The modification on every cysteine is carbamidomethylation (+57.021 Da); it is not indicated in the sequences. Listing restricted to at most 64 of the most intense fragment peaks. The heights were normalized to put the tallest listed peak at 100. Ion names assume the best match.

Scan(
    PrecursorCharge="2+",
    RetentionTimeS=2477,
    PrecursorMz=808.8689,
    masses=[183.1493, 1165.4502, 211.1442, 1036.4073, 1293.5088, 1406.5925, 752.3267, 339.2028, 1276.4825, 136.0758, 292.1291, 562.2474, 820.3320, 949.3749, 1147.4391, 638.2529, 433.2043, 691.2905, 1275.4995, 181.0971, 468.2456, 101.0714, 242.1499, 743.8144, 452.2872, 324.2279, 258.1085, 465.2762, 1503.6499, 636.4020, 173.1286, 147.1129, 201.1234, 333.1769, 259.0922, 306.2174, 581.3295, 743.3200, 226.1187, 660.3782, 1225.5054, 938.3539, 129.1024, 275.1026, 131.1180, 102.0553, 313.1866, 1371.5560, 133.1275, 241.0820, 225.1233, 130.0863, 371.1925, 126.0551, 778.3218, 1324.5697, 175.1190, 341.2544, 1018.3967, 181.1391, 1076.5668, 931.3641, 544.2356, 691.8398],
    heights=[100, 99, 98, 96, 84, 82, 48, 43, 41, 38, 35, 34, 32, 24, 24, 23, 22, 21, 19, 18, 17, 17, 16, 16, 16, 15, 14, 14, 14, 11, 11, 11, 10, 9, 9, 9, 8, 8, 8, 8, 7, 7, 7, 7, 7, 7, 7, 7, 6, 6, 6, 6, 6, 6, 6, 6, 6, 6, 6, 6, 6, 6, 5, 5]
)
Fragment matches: {"a2": 183.15, "y9": 1165.45, "b2": 211.14, "y8": 1036.41, "y10": 1293.51, "y11": 1406.59, "y12++": 752.33, "PLQ internal": 339.20, "y10-NH3": 1276.48, "y4": 562.25, "y6": 820.33, "y7": 949.37, "y9-H2O": 1147.44, "y10-H2O++": 638.25, "y3": 433.20, "y5": 691.29, "y10-H2O": 1275.50, "PLQE internal": 468.25, "imm Q": 101.07, "LQ internal": 242.15, "y12-NH3++": 743.81, "b4": 452.29, "b3": 324.23, "QE internal": 258.11, "y12": 1503.65, "y2-H2O": 259.09, "b3-H2O": 306.22, "b5": 581.33, "y12-H2O++": 743.32, "imm E": 102.06, "LQE internal": 371.19, "y8-H2O": 1018.40, "y7-H2O": 931.36, "y4-H2O": 544.24}
Putative peptide: LPLQESEEEEREE
Estimated confidence: 99%
Modifications: none | Elemental formula: C66H105N17O30 | Precursor mass error: +1.2 ppm | Matched intensity: 79% | Bond coverage: 10 of 12 | Precursor neutral mass: 1615.723 Da | Residues whose order the peaks leave open: R11-E13

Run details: Sample organism: Homo sapiens. The sample: material: T lymphocyte nuclei; extract: TiO2 phosphopeptide enrichment; silac mix: resting vs IL-2 stimulated 5 min. Fragmentation | HCD.